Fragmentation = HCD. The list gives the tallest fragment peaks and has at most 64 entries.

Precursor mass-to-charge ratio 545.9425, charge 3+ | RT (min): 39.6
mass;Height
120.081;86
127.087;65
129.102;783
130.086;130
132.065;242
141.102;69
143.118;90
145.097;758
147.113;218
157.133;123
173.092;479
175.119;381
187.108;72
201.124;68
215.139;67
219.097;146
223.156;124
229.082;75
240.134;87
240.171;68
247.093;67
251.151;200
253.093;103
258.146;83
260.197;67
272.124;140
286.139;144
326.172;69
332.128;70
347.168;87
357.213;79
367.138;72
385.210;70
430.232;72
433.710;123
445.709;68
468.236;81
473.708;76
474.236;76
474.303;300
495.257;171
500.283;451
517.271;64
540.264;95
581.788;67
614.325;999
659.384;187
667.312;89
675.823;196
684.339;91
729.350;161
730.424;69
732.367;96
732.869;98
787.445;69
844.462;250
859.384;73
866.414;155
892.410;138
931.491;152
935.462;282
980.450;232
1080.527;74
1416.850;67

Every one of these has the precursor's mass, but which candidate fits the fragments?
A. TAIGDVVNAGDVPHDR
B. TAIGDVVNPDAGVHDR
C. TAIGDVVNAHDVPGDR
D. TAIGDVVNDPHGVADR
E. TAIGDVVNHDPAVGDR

TAIGDVVNHDPAVGDR (E). Matched b and y fragment ions: 8 for A, 8 for B, 9 for C, 9 for D and 12 for E.

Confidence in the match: secure, 99%
Explained peaks:
145.097: a_2
173.092: b_2
175.119: y_1
272.124: internal GDV
286.139: internal IGD
347.168: y_3
367.138: internal NHD
385.210: internal IGDV
433.710: y_8(2+)
517.271: y_5
540.264: y_10(2+)
614.325: y_6
667.312: y_13-NH3(2+)
675.823: y_13(2+)
729.350: y_7
732.367: y_14(2+)
732.869: y_14(2+) M+1
866.414: y_8
980.450: y_9